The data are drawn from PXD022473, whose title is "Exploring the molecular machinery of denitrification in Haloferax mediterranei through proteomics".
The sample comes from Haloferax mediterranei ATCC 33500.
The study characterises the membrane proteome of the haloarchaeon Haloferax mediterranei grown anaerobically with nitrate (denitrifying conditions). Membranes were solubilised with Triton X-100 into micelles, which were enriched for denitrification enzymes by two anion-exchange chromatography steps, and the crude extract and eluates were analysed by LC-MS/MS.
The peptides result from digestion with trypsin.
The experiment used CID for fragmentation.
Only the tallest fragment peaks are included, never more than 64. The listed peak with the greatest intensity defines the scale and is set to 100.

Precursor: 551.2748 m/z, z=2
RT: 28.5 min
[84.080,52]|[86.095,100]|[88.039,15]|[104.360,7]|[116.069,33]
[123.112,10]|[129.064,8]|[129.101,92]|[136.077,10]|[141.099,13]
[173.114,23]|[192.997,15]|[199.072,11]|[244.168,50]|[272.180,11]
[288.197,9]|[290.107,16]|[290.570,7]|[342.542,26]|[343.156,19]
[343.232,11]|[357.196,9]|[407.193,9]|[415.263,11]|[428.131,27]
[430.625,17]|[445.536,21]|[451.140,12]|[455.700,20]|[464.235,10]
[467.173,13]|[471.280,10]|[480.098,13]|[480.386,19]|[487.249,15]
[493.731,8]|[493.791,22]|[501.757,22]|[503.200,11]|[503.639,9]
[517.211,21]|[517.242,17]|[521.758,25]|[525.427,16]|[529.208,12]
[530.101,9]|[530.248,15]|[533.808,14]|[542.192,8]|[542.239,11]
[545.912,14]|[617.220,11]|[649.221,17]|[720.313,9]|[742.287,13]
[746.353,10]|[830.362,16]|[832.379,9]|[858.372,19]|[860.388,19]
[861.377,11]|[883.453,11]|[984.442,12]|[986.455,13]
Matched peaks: 84.080: immonium K-NH3, 86.095: immonium L/I, 88.039: immonium D, 116.069: y1, 129.064: b2, 244.168: y2, 343.156: int IND, 343.232: y3, 487.249: y9++, 493.731: b10++, 742.287: b8-NH3, 746.353: y7, 858.372: b9, 860.388: y8, 986.455: b10
Shortlist:
1. GAINDC[Carbamidomethyl]GAVKP	very strong, 98%
Modifications: carbamidomethylation on C6 | Molecular formula: C45H76N14O16S | Calculated mass: 1100.5284 Da | Protein: Small ribosomal subunit protein uS8 (rps8P, I3R7P4) | Termini: one end was not made by the enzyme | Residues whose order the peaks leave open: G1-A2, D5-A8